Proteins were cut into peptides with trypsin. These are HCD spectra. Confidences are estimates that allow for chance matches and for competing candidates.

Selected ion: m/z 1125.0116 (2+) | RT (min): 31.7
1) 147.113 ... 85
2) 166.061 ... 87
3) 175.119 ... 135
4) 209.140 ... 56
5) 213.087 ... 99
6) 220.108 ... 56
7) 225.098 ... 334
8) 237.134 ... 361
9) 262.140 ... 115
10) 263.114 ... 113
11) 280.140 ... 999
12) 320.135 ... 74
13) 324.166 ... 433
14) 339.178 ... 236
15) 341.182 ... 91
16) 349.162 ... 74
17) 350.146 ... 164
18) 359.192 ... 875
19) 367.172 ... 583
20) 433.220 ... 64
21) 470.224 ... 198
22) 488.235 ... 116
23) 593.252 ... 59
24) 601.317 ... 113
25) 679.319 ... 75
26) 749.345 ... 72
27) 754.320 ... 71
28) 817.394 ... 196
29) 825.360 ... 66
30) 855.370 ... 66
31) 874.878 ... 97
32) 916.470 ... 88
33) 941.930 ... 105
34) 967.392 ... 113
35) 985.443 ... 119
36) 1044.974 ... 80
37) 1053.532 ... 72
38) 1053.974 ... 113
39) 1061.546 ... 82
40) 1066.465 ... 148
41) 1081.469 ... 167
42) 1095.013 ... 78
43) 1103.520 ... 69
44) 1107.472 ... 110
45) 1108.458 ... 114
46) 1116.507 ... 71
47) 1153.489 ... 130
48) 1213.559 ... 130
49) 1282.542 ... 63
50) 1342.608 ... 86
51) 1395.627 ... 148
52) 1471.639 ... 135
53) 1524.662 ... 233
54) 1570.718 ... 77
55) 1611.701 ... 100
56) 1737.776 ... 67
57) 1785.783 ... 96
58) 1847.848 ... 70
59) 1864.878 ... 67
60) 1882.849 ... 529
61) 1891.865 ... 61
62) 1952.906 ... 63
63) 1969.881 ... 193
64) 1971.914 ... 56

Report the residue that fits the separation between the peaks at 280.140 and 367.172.
The interval measures 87.032 and matches serine (S), residue mass 87.032.

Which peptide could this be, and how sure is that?
(carb)-VHSPSGAVEEC(cam)HVSELEPDK
Match confidence: very strong

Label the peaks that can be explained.
147.113 [y1+]; 209.140 [int(HV-CO)]; 213.087 [int(PD)]; 225.098 [int(HS)]; 237.134 [int(HV)]; 262.140 [y2+]; 280.140 [b2+]; 324.166 [int(HVS)]; 339.178 [a3+]; 341.182 [y3-H2O+]; 349.162 [b3-H2O+]; 359.192 [y3+]; 367.172 [b3+]; 470.224 [y4-H2O+]; 488.235 [y4+]; 601.317 [y5+]; 679.319 [b7+]; 817.394 [y7+]; 916.470 [y8+]; 941.930 [y17++]; 985.443 [y18++]; 1044.974 [y19-H2O++]; 1053.974 [y19++]; 1116.507 [precursor-NH3++]; 1213.559 [y10+]; 1471.639 [y12+]; 1570.718 [y13+]; 1785.783 [y16+]; 1882.849 [y17+]; 1969.881 [y18+]

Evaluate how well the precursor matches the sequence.
The calculated m/z equals 1125.0106; accordingly, the error equals +0.9 ppm.

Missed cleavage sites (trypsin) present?
No.

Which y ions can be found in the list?
y1, y2, y3, y4, y5, y7, y8, y10, y12, y13, y16, y17, y18 and y19.